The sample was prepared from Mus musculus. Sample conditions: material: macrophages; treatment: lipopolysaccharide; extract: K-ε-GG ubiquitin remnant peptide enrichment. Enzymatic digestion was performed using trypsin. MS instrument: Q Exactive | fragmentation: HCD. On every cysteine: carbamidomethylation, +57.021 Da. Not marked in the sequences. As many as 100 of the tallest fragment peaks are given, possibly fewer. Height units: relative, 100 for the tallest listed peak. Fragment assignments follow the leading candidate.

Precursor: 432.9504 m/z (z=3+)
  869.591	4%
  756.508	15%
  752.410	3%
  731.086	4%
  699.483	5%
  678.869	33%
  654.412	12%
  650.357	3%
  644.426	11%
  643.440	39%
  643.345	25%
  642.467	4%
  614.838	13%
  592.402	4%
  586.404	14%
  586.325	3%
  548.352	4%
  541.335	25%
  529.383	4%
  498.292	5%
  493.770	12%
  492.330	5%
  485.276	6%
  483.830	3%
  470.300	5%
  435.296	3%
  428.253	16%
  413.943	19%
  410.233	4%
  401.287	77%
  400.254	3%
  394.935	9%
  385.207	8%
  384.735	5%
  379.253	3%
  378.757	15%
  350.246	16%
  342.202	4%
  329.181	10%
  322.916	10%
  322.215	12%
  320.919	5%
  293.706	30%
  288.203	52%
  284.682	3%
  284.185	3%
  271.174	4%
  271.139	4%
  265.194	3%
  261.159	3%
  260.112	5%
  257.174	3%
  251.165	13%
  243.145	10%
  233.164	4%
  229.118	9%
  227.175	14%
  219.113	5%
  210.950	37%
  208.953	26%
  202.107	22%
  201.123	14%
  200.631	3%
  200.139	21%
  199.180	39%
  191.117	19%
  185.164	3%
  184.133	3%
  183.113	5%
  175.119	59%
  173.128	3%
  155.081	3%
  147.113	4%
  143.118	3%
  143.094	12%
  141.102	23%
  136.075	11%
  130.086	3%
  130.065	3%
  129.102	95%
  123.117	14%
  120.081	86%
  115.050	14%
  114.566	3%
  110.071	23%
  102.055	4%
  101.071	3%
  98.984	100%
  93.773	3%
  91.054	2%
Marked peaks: 102.055 immonium E, 175.119 y1, 183.113 b2-NH3, 200.139 b2, 271.174 b5++, 288.203 y2, 322.215 y4++, 329.181 b3, 342.202 int EVL, 378.757 y5++, 400.254 a4, 401.287 y3, 410.233 b4-H2O, 428.253 b4, 435.296 y6++, 470.300 int KEVL, 541.335 b5, 654.412 b6, 756.508 y5, 869.591 y6
First choice: AKEVLLK(+114.04)ILR
Match probability: 0.99
Modified residues: a diglycine remnant of ubiquitin on K7
Chemical formula: C59H109N17O15
Precursor mass error: +0.4 ppm
Matched intensity: 27%
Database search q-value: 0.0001
Precursor neutral mass: 1295.829 Da